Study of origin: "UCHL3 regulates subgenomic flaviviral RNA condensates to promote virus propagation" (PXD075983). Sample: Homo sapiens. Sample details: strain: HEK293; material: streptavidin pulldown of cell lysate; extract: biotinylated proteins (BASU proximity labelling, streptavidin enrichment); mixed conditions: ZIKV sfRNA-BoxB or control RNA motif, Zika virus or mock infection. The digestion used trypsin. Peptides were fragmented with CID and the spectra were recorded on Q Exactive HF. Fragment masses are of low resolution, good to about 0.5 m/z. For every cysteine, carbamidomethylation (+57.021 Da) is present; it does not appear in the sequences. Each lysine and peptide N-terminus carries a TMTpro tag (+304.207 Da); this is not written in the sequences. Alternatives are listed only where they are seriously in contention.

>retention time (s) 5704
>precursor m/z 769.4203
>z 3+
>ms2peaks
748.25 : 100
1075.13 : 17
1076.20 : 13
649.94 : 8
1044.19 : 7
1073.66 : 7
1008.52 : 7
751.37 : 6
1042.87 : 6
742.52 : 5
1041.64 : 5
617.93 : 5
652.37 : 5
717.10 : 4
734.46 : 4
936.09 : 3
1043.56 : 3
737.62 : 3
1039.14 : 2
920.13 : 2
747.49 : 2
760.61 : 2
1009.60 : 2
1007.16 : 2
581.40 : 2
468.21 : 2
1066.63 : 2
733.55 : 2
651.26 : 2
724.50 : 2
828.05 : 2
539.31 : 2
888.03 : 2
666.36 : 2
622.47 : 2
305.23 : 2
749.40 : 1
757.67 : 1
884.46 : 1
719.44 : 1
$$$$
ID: YAILNEPFKGEM(ox)NR 0.90
Monoisotopic mass: 2305.2386 Da | Mass error: +0.2 ppm | Backbone bonds with an ion: 4 of 13 | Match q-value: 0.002 | Protein match: Chromodomain-helicase-DNA-binding protein 4 (CHD4, Q14839) | Stretches of unproven order: A2-I3, L4-E6, P7-E11, M12-R14
Interpreted peaks: 617.93 [b8-H2O^2+], 649.94 [y8^2+], 652.37 [b3], 747.49 [b4-H2O], 920.13 [y13^2+], 936.09 [b11^2+], 1008.52 [b6]